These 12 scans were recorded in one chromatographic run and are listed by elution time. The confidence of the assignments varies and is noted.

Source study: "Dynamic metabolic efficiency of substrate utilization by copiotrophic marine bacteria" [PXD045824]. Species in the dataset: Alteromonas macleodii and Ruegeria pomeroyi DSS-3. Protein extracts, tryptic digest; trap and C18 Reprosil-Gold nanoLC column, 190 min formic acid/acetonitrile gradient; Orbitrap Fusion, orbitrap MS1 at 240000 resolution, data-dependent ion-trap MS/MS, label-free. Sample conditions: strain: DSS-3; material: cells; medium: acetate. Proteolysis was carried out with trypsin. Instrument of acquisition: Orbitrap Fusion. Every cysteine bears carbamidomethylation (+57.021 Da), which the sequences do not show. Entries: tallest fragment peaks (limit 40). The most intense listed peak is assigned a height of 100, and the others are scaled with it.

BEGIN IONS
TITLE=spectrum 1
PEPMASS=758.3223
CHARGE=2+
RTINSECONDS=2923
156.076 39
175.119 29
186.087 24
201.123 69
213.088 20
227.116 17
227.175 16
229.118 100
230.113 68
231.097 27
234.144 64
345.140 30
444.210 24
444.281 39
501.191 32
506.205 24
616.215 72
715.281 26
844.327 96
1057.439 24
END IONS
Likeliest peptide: unidentified

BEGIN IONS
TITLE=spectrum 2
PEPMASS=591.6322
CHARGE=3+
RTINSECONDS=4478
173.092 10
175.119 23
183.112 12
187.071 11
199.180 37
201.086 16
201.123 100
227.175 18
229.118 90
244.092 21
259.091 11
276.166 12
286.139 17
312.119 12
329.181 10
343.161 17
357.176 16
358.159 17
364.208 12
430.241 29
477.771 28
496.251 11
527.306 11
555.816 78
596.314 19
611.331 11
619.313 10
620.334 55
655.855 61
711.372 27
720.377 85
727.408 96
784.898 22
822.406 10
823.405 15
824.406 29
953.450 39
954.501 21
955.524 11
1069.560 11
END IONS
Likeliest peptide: unidentified

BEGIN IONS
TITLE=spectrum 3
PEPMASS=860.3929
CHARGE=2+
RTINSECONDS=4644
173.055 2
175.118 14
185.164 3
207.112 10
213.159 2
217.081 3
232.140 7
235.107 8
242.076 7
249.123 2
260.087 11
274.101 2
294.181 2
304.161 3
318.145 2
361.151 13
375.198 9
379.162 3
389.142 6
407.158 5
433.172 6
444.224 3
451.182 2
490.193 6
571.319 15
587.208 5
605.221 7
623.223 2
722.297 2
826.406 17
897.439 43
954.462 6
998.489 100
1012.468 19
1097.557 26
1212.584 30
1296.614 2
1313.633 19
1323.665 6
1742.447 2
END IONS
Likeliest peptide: unassigned

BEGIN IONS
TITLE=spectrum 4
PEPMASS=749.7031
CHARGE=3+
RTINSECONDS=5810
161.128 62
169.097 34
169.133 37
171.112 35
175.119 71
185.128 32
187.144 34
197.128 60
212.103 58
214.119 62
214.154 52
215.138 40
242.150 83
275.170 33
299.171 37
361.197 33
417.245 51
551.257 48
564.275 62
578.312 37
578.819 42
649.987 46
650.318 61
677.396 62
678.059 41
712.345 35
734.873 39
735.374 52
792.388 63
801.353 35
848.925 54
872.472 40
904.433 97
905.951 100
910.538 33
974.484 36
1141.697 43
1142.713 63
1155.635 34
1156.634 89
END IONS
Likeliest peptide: unassigned

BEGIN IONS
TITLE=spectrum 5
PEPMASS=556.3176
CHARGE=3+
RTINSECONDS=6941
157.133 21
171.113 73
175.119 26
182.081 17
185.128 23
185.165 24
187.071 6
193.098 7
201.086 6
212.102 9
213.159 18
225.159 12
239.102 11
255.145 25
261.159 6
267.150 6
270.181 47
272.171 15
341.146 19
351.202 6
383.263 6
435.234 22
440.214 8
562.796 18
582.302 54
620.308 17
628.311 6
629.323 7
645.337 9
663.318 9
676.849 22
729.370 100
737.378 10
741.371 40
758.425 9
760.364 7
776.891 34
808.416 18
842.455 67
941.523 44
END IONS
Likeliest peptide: no peptide assigned
A peptide near this m/z would explain some peaks: AVVLFFYPR/2 at m/z 556.32, with b2+ 171.113, y1+ 175.119, b3+ 270.181, y2+ 272.171, b4+ 383.263, y3+ 435.234, y4+ 582.302, y5+ 729.370, y6+ 842.455, y7+ 941.523

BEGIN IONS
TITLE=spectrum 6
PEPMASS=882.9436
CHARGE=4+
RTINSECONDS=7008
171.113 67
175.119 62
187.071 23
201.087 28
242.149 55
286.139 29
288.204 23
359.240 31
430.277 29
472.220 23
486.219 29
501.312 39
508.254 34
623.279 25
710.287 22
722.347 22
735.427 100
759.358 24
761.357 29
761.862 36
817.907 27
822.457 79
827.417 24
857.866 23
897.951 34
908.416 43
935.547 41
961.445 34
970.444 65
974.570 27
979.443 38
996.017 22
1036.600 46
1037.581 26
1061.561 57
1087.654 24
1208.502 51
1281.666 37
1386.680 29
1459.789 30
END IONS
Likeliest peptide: no reliable match

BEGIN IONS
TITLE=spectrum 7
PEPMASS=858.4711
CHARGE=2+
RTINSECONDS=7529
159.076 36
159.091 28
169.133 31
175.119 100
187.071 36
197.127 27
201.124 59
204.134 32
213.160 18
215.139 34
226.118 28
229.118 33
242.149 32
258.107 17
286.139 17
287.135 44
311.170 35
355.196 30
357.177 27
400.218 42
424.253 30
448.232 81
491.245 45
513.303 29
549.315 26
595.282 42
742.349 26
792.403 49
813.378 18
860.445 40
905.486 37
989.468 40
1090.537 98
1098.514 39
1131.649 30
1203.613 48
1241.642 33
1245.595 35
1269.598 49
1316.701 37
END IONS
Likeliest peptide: SEAPTVLLLGADGFIGR 80%
Annotated peaks:
175.119 y1+
792.403 y8+
905.486 y9+
1131.649 y11+
549.315 y5+

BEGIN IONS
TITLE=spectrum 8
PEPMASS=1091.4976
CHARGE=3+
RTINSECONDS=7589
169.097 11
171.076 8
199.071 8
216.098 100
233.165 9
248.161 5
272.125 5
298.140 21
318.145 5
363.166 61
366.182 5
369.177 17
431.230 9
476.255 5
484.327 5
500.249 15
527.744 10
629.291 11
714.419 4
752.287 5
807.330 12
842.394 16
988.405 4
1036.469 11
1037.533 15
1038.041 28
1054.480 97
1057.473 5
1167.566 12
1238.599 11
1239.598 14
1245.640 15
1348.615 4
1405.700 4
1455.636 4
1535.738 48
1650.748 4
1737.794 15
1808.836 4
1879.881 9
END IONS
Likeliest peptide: unknown

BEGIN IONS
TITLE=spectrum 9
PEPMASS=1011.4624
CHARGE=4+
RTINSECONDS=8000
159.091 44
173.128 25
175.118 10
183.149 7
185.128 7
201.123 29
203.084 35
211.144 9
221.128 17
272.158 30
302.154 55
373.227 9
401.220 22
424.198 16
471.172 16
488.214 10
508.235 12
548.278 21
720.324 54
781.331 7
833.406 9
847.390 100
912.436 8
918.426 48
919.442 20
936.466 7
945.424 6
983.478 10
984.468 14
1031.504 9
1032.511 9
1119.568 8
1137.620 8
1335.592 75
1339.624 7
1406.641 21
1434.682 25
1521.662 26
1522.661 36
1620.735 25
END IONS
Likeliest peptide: TFGFAGGRPDIWEPEEDIYWGSEGEWLAPSDTANSR 60%
Annotated peaks:
847.390 y8+
918.426 y9+
159.091 imm W
1434.682 b13+
548.278 y5+
221.128 a2+
424.198 y8++
471.172 internal PEED
175.118 y1+
1032.511 y10+ isotope
1031.504 y10+
1119.568 b11+
Likely co-fragmented peptide: MAVVVDAPFFYSMGEMAR/2 at m/z 1010.97, with b2+ 203.084, b3+ 302.154, b4+ 401.220, y7+ 781.331, y11+ 1335.592

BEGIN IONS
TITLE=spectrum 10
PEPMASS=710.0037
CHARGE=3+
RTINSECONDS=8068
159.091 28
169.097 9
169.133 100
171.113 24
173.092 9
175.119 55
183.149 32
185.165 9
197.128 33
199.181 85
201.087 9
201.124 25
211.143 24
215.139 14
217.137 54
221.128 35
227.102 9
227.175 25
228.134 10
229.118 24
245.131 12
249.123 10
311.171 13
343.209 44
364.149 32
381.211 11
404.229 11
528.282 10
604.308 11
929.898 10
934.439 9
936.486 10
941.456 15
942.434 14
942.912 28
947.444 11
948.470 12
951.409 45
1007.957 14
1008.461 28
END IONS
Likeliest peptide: unknown

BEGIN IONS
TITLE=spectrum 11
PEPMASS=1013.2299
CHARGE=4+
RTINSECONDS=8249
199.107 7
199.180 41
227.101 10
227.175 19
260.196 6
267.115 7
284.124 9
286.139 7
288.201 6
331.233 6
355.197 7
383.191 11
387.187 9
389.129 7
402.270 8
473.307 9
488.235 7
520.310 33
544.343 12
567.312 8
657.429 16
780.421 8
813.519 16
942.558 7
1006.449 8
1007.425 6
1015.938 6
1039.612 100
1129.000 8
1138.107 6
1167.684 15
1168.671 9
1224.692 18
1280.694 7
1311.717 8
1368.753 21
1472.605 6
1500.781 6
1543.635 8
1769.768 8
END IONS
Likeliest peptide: no reliable match

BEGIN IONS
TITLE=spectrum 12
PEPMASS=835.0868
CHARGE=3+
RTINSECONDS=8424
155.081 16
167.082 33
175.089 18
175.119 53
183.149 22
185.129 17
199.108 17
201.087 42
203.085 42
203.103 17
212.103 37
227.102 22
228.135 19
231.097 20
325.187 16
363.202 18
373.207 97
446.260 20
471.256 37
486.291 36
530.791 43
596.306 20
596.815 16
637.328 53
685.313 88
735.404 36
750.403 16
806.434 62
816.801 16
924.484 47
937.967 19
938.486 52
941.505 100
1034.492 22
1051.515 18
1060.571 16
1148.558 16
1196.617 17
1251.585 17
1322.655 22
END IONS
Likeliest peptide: not identified